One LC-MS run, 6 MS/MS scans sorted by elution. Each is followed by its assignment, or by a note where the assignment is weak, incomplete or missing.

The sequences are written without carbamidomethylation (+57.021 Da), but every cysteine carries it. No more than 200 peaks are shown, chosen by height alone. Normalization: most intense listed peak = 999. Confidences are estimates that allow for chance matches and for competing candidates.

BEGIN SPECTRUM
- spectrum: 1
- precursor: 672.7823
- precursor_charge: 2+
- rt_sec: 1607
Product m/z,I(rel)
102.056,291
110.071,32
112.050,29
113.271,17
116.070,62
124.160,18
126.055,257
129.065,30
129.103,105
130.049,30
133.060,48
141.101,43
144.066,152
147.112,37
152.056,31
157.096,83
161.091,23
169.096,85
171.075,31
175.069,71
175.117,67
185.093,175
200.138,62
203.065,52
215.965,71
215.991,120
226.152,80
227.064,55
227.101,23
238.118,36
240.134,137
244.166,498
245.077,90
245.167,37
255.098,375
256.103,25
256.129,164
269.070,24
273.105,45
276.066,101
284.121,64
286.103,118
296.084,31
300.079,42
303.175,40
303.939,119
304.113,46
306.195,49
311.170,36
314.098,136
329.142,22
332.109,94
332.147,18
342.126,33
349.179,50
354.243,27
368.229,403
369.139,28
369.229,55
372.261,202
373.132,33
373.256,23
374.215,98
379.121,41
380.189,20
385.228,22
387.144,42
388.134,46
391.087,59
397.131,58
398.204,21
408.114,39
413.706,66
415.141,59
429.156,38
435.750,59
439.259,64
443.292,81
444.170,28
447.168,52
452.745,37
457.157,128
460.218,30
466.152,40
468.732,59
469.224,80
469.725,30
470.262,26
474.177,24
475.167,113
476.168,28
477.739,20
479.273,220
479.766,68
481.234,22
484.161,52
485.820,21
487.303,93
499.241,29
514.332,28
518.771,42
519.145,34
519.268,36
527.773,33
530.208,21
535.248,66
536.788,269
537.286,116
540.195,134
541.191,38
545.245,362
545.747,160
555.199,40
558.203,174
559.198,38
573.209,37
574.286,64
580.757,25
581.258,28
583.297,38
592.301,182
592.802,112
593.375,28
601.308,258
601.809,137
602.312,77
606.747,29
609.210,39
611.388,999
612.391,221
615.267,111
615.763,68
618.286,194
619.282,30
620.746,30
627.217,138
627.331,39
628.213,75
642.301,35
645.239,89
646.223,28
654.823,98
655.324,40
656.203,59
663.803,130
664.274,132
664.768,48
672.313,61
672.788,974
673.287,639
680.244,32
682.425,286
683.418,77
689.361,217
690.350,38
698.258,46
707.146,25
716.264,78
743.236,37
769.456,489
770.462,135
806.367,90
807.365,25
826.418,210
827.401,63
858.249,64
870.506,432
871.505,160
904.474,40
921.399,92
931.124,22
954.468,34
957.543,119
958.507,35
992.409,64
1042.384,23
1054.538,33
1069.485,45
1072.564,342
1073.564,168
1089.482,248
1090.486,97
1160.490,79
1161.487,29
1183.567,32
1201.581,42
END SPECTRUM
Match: DCDQHSDIAQR, 0.90
Modified residues: only the fixed ones; Precursor mass error: -1.8 ppm; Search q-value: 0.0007; Species: Mus musculus; Measured neutral mass: 1343.550 Da
Assigned peaks: 110.071 [immonium H], 175.117 [y(1)], 276.066 [b(2)], 303.175 [y(2)], 374.215 [y(3)], 391.087 [b(3)], 413.706 [y(7) 2+], 468.732 [y(8)-H2O 2+], 469.224 [y(8)-NH3 2+], 469.725 [y(8)-NH3 2+ 13C], 470.262 [y(4)-NH3], 477.739 [y(8) 2+], 487.303 [y(4)], 519.145 [b(4)], 535.248 [y(9) 2+], 606.747 [y(10)-NH3 2+], 615.267 [y(10) 2+], 615.763 [y(10) 2+ 13C], 628.213 [a(5)], 656.203 [b(5)], 664.274 [precursor-NH3 2+], 689.361 [y(6)], 743.236 [b(6)], 826.418 [y(7)], 858.249 [b(7)], 954.468 [y(8)], 1042.384 [b(9)], 1069.485 [y(9)]

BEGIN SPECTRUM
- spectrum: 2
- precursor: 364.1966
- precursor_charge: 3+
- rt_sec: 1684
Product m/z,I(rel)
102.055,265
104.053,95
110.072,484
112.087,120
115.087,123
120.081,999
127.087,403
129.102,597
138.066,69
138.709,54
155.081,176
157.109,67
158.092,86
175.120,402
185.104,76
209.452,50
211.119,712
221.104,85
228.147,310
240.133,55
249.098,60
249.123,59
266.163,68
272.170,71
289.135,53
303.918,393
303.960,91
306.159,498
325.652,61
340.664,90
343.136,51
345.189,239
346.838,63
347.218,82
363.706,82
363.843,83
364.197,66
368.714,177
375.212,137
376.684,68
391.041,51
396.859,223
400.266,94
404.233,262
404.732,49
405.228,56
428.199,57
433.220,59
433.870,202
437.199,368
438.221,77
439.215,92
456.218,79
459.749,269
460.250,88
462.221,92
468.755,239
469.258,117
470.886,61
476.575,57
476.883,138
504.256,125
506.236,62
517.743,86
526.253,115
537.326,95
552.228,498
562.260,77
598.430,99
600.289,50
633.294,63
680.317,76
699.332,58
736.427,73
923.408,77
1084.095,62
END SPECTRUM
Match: GPEAGAAHKPR, 0.99
Modified residues: none; Precursor mass error: +0.0 ppm; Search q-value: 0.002; Measured neutral mass: 1089.568 Da
Assigned peaks: 102.055 [immonium E], 110.072 [immonium H], 112.087 [immonium R-NH3], 127.087 [a(2)], 155.081 [b(2)], 157.109 [y(1)-H2O], 158.092 [y(1)-NH3], 175.120 [y(1)], 272.170 [y(2)], 345.189 [y(10) 3+], 364.197 [precursor 3+], 368.714 [y(7) 2+], 400.266 [y(3)], 404.233 [y(8) 2+], 404.732 [y(8) 2+ 13C], 459.749 [y(9)-H2O 2+], 460.250 [y(9)-H2O 2+ 13C], 468.755 [y(9) 2+], 469.258 [y(9) 2+ 13C], 537.326 [y(4)], 736.427 [y(7)]

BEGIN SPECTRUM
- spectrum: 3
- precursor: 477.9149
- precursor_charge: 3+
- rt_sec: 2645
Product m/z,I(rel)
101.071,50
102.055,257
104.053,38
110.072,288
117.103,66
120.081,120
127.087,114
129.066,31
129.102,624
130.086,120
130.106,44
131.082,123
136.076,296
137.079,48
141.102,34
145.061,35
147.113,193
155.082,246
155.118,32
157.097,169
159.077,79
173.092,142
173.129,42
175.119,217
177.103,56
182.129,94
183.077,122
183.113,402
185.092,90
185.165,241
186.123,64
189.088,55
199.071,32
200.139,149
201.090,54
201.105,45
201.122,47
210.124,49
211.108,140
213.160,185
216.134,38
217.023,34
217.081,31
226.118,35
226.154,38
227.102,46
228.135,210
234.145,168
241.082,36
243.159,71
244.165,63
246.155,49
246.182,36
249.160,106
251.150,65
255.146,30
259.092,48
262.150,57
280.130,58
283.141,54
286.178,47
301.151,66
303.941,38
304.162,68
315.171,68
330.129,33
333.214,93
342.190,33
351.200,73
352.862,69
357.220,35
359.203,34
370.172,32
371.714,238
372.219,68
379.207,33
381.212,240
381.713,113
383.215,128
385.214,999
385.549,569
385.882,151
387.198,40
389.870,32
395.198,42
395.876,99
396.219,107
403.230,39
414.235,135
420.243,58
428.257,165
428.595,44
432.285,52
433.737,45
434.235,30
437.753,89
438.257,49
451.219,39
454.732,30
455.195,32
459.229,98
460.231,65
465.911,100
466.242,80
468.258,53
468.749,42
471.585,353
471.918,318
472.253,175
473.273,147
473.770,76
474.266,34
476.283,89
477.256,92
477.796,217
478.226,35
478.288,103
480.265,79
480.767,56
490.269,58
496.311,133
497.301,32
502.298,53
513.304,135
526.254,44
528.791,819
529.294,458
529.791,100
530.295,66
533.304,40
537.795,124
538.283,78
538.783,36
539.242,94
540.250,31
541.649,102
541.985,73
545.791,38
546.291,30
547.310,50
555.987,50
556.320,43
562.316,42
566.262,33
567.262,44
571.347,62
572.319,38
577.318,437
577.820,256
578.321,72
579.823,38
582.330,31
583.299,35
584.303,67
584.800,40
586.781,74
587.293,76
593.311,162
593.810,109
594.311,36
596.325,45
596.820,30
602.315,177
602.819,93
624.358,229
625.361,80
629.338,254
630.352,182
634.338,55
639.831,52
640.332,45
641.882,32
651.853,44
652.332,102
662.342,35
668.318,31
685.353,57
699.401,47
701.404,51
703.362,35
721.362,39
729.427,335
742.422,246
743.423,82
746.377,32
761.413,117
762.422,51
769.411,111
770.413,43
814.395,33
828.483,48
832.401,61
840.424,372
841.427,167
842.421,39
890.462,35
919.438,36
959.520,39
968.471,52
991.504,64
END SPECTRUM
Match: DGKLVSES(-h2o)SDVVSK, 0.25
Measured neutral mass: 1430.723 Da
Assigned peaks: 102.055 [immonium E], 129.102 [y(1)-H2O], 130.086 [y(1)-NH3], 130.106 [y(1)-H2O 13C], 145.061 [a(2)], 147.113 [y(1)], 216.134 [y(2)-H2O], 234.145 [y(2)], 283.141 [b(3)-H2O], 301.151 [b(3)], 333.214 [y(3)], 414.235 [b(4)], 432.285 [y(4)], 451.219 [y(9)-H2O 2+], 513.304 [b(5)], 547.310 [y(5)], 582.330 [b(6)-H2O], 630.352 [y(12) 2+], 634.338 [y(6)], 685.353 [y(7)-H2O], 703.362 [y(7)], 814.395 [y(8)-H2O], 832.401 [y(8)], 919.438 [y(9)]

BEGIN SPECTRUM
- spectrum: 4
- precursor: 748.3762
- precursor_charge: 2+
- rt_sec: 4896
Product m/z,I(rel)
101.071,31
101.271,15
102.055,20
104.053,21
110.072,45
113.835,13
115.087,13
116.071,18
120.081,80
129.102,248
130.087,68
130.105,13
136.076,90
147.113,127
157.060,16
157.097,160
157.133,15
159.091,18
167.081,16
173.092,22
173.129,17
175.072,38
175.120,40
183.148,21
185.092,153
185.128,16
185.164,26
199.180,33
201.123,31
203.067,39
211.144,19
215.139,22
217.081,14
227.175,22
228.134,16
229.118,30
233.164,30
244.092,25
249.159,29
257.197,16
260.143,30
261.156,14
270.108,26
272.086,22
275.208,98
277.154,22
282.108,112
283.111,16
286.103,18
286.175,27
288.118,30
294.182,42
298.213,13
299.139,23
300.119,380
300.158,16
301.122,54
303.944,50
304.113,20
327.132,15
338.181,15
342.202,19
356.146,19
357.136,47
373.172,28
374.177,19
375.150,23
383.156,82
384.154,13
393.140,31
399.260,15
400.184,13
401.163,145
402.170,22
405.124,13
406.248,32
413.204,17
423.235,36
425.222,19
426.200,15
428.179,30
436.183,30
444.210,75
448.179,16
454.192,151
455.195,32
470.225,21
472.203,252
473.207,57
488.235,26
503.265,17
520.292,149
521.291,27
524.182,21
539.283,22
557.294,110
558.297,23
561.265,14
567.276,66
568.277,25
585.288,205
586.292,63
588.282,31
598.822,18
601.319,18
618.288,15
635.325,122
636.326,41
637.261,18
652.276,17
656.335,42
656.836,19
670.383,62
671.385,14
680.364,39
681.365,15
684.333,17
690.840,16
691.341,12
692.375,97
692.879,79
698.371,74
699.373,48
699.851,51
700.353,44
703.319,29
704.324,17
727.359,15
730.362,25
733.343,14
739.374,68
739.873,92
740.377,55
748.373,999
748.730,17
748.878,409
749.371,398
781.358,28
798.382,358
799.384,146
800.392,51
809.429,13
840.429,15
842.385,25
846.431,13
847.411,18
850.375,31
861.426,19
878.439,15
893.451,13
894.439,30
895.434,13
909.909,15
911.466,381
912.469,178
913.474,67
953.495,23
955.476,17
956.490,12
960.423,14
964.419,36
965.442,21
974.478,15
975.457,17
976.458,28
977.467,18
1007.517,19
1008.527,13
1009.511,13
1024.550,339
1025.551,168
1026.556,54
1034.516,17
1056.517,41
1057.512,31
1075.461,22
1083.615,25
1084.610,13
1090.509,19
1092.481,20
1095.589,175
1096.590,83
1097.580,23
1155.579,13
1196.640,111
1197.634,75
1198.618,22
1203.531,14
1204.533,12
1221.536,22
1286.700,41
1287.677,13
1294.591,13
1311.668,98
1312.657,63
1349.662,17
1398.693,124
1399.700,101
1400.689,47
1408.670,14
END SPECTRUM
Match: PSDTALLYDNMKK, 0.99
Modified residues: none; Precursor mass error: -0.7 ppm; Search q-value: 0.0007; Species: Mus musculus; Measured neutral mass: 1494.738 Da
Assigned peaks: 104.053 [immonium M], 129.102 [y(1)-H2O], 130.087 [y(1)-NH3], 130.105 [y(1)-H2O 13C], 136.076 [immonium Y], 147.113 [y(1)], 157.097 [a(2)], 157.133 [internal AL-CO], 167.081 [b(2)-H2O], 173.092 [internal TA], 175.072 [internal SD-CO], 185.092 [b(2)], 185.128 [internal AL], 199.180 [internal LL-CO], 203.067 [internal SD], 217.081 [internal DT], 227.175 [internal LL], 249.159 [internal LY-CO], 257.197 [y(2)-H2O], 260.143 [internal MK], 270.108 [internal DTA-H2O], 275.208 [y(2)], 277.154 [internal LY], 282.108 [b(3)-H2O], 283.111 [b(3)-H2O 13C], 286.103 [internal SDT-H2O], 286.175 [internal TAL], 288.118 [internal DTA], 298.213 [internal ALL], 300.119 [b(3)], 301.122 [b(3) 13C], 304.113 [internal SDT], 373.172 [a(4)], 375.150 [internal SDTA], 383.156 [b(4)-H2O], 393.140 [internal YDN], 399.260 [internal TALL], 401.163 [b(4)], 402.170 [b(4) 13C], 406.248 [y(3)], 444.210 [a(5)], 454.192 [b(5)-H2O], 455.195 [b(5)-H2O 13C], 472.203 [b(5)], 473.207 [b(5) 13C], 503.265 [y(4)-NH3], 520.292 [y(4)], 521.291 [y(4) 13C], 524.182 [internal YDNM], 557.294 [a(6)], 558.297 [a(6) 13C], 567.276 [b(6)-H2O], 568.277 [b(6)-H2O 13C], 585.288 [b(6)], 586.292 [b(6) 13C], 598.822 [y(10) 2+], 618.288 [y(5)-NH3], 635.325 [y(5)], 636.326 [y(5) 13C], 656.335 [y(11) 2+], 656.836 [y(11) 2+ 13C], 680.364 [b(7)-H2O], 681.365 [b(7)-H2O 13C], 690.840 [y(12)-H2O 2+], 691.341 [y(12)-H2O 2+ 13C], 698.371 [b(7)], 699.373 [b(7) 13C], 699.851 [y(12) 2+], 700.353 [y(12) 2+ 13C], 739.374 [precursor-H2O 2+], 739.873 [precursor-H2O 2+ 13C], 740.377 [precursor-H2O 2+ 13C2], 748.373 [precursor 2+], 748.878 [precursor 2+ 13C], 781.358 [y(6)-NH3], 798.382 [y(6)], 799.384 [y(6) 13C], 800.392 [y(6) 13C2], 861.426 [b(8)], 893.451 [y(7)-H2O], 894.439 [y(7)-NH3], 911.466 [y(7)], 912.469 [y(7) 13C], 913.474 [y(7) 13C2], 976.458 [b(9)], 977.467 [b(9) 13C], 1007.517 [y(8)-NH3], 1008.527 [y(8)-NH3 13C], 1024.550 [y(8)], 1025.551 [y(8) 13C], 1026.556 [y(8) 13C2], 1090.509 [b(10)], 1095.589 [y(9)], 1096.590 [y(9) 13C], 1196.640 [y(10)], 1197.634 [y(10) 13C], 1203.531 [b(11)-H2O], 1204.533 [b(11)-H2O 13C], 1221.536 [b(11)], 1311.668 [y(11)], 1398.693 [y(12)], 1399.700 [y(12) 13C]

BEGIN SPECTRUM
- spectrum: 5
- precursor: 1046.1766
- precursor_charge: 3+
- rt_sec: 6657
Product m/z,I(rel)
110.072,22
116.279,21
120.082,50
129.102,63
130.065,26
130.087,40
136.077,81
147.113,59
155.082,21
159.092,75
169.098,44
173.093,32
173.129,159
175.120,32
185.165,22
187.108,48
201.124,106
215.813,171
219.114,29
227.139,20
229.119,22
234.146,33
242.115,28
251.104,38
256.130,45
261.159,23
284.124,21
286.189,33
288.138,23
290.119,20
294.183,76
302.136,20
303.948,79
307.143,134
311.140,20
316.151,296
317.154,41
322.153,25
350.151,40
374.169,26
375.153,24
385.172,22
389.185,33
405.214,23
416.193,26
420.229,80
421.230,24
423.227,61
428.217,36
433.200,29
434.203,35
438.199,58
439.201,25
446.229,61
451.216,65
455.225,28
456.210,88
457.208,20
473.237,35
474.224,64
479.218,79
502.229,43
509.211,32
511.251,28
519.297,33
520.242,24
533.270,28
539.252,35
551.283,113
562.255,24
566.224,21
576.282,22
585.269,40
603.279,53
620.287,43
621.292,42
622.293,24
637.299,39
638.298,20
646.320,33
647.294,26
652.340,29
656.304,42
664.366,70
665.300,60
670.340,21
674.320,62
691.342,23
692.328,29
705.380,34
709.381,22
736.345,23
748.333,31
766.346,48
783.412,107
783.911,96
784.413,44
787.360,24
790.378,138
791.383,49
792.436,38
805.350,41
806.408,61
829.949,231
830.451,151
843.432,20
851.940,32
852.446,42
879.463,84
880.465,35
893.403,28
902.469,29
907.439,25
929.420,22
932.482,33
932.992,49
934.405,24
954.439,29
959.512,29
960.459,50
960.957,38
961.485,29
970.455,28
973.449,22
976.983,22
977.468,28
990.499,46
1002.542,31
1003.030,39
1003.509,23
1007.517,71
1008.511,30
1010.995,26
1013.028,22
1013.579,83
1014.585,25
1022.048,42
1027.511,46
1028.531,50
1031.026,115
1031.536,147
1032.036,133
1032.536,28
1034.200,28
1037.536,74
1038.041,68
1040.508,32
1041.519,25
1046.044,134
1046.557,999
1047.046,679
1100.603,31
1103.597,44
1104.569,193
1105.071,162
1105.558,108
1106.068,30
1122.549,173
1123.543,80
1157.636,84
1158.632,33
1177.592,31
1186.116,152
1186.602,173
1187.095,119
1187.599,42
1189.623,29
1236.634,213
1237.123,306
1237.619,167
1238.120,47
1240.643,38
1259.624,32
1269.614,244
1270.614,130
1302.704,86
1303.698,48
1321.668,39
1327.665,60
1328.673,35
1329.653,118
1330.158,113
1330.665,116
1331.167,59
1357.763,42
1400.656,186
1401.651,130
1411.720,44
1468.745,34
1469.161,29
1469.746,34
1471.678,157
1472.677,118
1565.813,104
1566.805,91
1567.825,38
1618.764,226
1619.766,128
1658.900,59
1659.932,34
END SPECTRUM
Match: SLDYWTYFGSLTHPPLHESVTWVICK, 0.99
Modified residues: only the fixed ones; Precursor mass error: -2.7 ppm; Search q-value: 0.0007; Species: Mus musculus; Measured neutral mass: 3135.508 Da
Assigned peaks: 110.072 [immonium H], 120.082 [immonium F], 129.102 [y(1)-H2O], 130.087 [y(1)-NH3], 136.077 [immonium Y], 147.113 [y(1)], 159.092 [immonium W], 173.129 [a(2)], 201.124 [b(2)], 290.119 [y(2)-NH3], 307.143 [y(2)], 316.151 [b(3)], 317.154 [b(3) 13C], 405.214 [internal FGSL], 420.229 [y(3)], 421.230 [y(3) 13C], 479.218 [b(4)], 519.297 [y(4)], 566.224 [internal DYWT], 637.299 [a(5)], 638.298 [a(5) 13C], 647.294 [b(5)-H2O], 665.300 [b(5)], 705.380 [y(5)], 748.333 [b(6)-H2O], 766.346 [b(6)], 783.412 [y(13) 2+], 783.911 [y(13) 2+ 13C], 784.413 [y(13) 2+ 13C2], 806.408 [y(6)], 843.432 [y(14)-NH3 2+], 851.940 [y(14) 2+], 852.446 [y(14) 2+ 13C], 902.469 [y(15) 2+], 929.420 [b(7)], 1002.542 [y(17) 2+], 1022.048 [y(18)-H2O 2+], 1031.026 [y(18) 2+], 1031.536 [y(18) 2+ 13C], 1032.036 [y(18) 2+ 13C2], 1032.536 [y(18) 2+ 13C3], 1040.508 [precursor-NH3 3+], 1104.569 [y(19) 2+], 1105.071 [y(19) 2+ 13C], 1177.592 [y(20)-NH3 2+], 1186.116 [y(20) 2+], 1236.634 [y(21) 2+], 1329.653 [y(22) 2+], 1330.158 [y(22) 2+ 13C], 1330.665 [y(22) 2+ 13C2], 1331.167 [y(22) 2+ 13C3], 1468.745 [y(12)], 1469.746 [y(12) 13C], 1565.813 [y(13)], 1566.805 [y(13) 13C]

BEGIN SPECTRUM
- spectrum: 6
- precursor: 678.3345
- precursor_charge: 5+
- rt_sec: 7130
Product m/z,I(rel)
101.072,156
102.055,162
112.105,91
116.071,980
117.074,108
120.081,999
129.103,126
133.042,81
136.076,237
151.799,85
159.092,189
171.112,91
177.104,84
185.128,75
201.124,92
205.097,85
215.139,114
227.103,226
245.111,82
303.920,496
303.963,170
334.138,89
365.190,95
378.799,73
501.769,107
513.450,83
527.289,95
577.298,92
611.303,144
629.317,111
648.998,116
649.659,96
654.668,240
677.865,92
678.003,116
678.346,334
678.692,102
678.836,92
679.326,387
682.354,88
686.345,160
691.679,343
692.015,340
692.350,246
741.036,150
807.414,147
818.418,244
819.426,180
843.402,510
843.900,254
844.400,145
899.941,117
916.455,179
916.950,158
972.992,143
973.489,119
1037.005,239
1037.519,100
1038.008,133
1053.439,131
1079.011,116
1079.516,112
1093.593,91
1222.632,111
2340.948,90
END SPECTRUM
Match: IGHGDKNHADADRSPIFLQFIDCVWQMSK via the M+2 peak, 0.60; or RLEAGYQIAVETEQIGQEMLENLSHDREK via the M+1 peak, 0.20
Measured neutral mass: 3386.636 Da (M+2 peak)
Assigned peaks (top candidate): 101.072 [immonium Q], 120.081 [immonium F], 129.103 [y(1)-H2O], 133.042 [immonium C(cam)], 159.092 [immonium W], 171.112 [b(2)], 365.190 [b(4)], 611.303 [b(17) 3+], 648.998 [b(18) 3+], 691.679 [b(19) 3+], 692.015 [b(19) 3+ 13C], 692.350 [b(19) 3+ 13C2], 916.455 [b(17) 2+], 916.950 [b(17) 2+ 13C], 972.992 [b(18) 2+], 973.489 [b(18) 2+ 13C], 1037.005 [b(19) 2+], 1053.439 [y(8)]

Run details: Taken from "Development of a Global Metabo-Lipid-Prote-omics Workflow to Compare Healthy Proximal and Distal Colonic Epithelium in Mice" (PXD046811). The biological source of the sample is Mus musculus. Conditions of this sample: genotype: wild type; health: healthy. The protein sample was treated with trypsin for digestion. MS2 spectra: HCD, acquired on Q Exactive HF-X.